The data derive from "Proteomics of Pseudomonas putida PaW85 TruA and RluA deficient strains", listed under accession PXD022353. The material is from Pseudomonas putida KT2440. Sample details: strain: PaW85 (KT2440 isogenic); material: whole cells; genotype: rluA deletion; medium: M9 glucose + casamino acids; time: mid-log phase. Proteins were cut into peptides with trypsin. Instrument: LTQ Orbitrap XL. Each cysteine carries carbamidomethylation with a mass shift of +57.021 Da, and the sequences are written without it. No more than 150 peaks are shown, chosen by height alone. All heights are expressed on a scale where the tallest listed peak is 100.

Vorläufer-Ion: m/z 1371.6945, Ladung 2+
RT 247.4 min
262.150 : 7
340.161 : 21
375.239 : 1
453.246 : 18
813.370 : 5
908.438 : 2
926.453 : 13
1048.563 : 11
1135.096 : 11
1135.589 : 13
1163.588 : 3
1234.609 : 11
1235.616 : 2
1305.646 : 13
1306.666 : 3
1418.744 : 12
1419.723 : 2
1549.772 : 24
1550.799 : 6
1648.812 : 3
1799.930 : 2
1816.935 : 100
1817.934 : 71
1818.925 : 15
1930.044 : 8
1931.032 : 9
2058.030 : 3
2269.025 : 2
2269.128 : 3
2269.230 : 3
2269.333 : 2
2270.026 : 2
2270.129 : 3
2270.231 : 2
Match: DSTGLPNQLPAVMLAADNNANFLISR
How sure: probable
Modified residues: none
Elemental formula: C118H192N34O39S
Calculated monoisotopic mass: 2741.3807 Da
Precursor error: -2.3 ppm
Explained intensity: 94%
Bond coverage: 11 of 25
Protein match: Protein OrfX2/OrfX3/P47 domain-containing protein (PP_2006, Q88LC9)
Location: 276-301
Protein's organism: Pseudomonas putida
Measured neutral mass: 2741.374 Da
Fragment assignments: y2 at 262.150; internal PNQ at 340.161; y3 at 375.239; internal LPNQ at 453.246; b8 at 813.370; b9-H2O at 908.438; b9 at 926.453; y9 at 1048.563; y21^2 at 1135.096; y21^2 isotope at 1135.589; y10 at 1163.588; y11 at 1234.609; y11 isotope at 1235.616; y12 at 1305.646; b13-H2O at 1306.666; y13 at 1418.744; b14-H2O at 1419.723; y14 at 1549.772; y17-NH3 at 1799.930; y17 at 1816.935; y17 isotope at 1817.934; y17 2nd isotope at 1818.925; y18 at 1930.044; y18 isotope at 1931.032; y21 at 2269.128